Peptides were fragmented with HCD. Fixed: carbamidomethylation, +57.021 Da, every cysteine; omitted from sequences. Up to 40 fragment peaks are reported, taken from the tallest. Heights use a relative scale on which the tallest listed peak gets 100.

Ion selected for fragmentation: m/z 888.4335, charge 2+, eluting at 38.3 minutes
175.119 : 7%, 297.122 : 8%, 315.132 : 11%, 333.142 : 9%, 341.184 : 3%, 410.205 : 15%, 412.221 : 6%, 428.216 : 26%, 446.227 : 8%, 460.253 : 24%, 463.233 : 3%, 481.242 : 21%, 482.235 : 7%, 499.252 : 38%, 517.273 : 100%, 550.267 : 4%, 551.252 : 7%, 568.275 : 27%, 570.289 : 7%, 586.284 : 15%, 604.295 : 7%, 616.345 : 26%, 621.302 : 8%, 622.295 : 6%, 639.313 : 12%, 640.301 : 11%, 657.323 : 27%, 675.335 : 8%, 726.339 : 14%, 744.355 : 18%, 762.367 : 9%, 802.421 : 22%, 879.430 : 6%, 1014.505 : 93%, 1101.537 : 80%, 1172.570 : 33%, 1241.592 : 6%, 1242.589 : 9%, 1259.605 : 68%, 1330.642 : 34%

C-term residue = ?
R (arginine).

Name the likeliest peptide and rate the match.
SSGTLASASPDWVGPSTR
Confidence: 99%

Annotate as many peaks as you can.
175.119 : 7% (y_1), 297.122 : 8% (unknown), 315.132 : 11% (b_4-H2O), 333.142 : 9% (b_4), 341.184 : 3% (internal VGPS), 410.205 : 15% (unknown), 412.221 : 6% (unknown), 428.216 : 26% (b_5-H2O), 446.227 : 8% (b_5), 460.253 : 24% (y_4), 463.233 : 3% (unknown), 481.242 : 21% (unknown), 482.235 : 7% (unknown), 499.252 : 38% (b_6-H2O), 517.273 : 100% (y_5), 550.267 : 4% (unknown), 551.252 : 7% (unknown), 568.275 : 27% (unknown), 570.289 : 7% (unknown), 586.284 : 15% (b_7-H2O), 604.295 : 7% (b_7), 616.345 : 26% (y_6), 621.302 : 8% (y_12-H2O(2+)), 622.295 : 6% (unknown), 639.313 : 12% (unknown), 640.301 : 11% (unknown), 657.323 : 27% (b_8-H2O), 675.335 : 8% (b_8), 726.339 : 14% (unknown), 744.355 : 18% (b_9-H2O), 762.367 : 9% (b_9), 802.421 : 22% (y_7), 879.430 : 6% (prec-H2O(2+)), 1014.505 : 93% (y_9), 1101.537 : 80% (y_10), 1172.570 : 33% (y_11), 1241.592 : 6% (b_13-H2O), 1242.589 : 9% (y_12-NH3), 1259.605 : 68% (b_13), 1330.642 : 34% (y_13)

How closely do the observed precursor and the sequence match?
Calc. m/z 888.4316, error +2.2 ppm.

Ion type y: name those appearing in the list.
y1, y4, y5, y6, y7, y9, y10, y11 and y13.